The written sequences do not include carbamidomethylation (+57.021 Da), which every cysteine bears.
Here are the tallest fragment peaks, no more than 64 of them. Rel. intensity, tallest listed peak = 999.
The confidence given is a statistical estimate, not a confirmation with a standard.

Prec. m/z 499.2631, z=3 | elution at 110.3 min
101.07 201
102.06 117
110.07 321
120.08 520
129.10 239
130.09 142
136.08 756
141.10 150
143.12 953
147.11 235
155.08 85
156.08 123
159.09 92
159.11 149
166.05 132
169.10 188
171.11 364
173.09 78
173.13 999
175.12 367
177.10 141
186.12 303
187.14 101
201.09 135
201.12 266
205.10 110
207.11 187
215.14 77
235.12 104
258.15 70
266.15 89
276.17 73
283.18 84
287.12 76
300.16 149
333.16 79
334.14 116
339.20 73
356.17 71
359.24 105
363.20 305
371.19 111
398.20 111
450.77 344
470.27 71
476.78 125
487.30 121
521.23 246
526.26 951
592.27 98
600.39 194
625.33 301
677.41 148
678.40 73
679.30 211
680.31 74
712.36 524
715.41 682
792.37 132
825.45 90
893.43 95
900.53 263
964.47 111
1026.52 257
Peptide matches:
#1 GIEAVGGSLSVYSTR	confident
Error: -0.2 ppm; Intensity explained: 38%; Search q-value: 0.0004
Labelled peaks:
* 175.12 = y1
* 276.17 = y2
* 363.20 = y3
* 526.26 = y4
* 625.33 = y5
* 712.36 = y6
* 825.45 = y7
* 1026.52 = y10
* 171.11 = b2
* 300.16 = b3
* 371.19 = b4
* 143.12 = a2
* 258.15 = internal GSL
* 102.06 = imm E
* 136.08 = imm Y

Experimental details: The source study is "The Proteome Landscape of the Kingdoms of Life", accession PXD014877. Conditions of this sample: organism: Gallus gallus; fraction: high-pH fraction 7. Digest: trypsin. How were the spectra acquired? On Q Exactive, using HCD.